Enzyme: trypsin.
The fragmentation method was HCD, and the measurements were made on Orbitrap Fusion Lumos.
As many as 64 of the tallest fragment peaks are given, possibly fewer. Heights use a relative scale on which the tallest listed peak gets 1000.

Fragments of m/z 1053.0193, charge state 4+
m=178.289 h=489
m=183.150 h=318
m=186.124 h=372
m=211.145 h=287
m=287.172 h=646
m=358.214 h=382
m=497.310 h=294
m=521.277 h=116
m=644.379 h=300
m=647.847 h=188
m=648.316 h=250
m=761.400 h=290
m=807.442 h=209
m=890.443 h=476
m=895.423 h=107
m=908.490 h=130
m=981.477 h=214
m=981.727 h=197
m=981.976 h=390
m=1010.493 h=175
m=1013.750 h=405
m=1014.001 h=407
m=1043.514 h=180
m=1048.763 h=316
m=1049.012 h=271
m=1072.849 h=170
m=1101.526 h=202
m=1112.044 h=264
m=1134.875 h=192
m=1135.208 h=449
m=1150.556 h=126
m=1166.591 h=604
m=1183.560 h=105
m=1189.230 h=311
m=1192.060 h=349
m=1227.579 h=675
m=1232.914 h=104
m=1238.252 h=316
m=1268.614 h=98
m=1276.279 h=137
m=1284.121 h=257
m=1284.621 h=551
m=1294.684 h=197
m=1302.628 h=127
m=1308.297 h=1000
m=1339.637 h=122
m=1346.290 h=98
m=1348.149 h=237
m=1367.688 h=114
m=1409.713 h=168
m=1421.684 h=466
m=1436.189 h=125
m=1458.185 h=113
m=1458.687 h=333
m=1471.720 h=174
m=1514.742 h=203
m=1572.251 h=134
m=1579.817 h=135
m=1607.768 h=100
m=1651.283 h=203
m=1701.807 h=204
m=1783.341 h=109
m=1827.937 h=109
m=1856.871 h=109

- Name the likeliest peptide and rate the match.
  TGKPIFYTSADSVFQIAC(+57.02)HEETFGLDKLYELC(+57.02)EIAR
Estimated confidence: 99%

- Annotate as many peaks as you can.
  648.316 y(5), 761.400 y(6), 890.443 y(7), 1166.591 y(9), 1294.684 y(10), 647.847 y(10)(2+), 1409.713 y(11), 1579.817 y(13), 1827.937 y(15), 1043.514 y(17)(2+), 1112.044 y(18)(2+), 1192.060 y(19)(2+), 1227.579 y(20)(2+), 1284.121 y(21)(2+), 1348.149 y(22)(2+), 1421.684 y(23)(2+), 1572.251 y(26)(2+), 1607.768 y(27)(2+), 1651.283 y(28)(2+), 1701.807 y(29)(2+), 1134.875 y(29)(3+), 1783.341 y(30)(2+), 1189.230 y(30)(3+), 1856.871 y(31)(2+), 1238.252 y(31)(3+), 1308.297 y(33)(3+), 981.477 y(33)(4+), 287.172 b(3), 497.310 b(5), 644.379 b(6), 807.442 b(7), 908.490 b(8), 1268.614 b(12), 1367.688 b(13), 1458.185 b(26)(2+), 1339.637 y(22)-NH3(2+), 1048.763 prec-NH3(4+), 183.150 int PI-CO, 186.124 int GK, 211.145 int PI, 358.214 int PIF, 521.277 int PIFY, 981.727 y(33)(4+) iso1, 981.976 y(33)(4+) iso2, 1049.012 prec-NH3(4+) iso1, 1135.208 y(29)(3+) iso1, 1284.621 y(21)(2+) iso1, 1458.687 b(26)(2+) iso1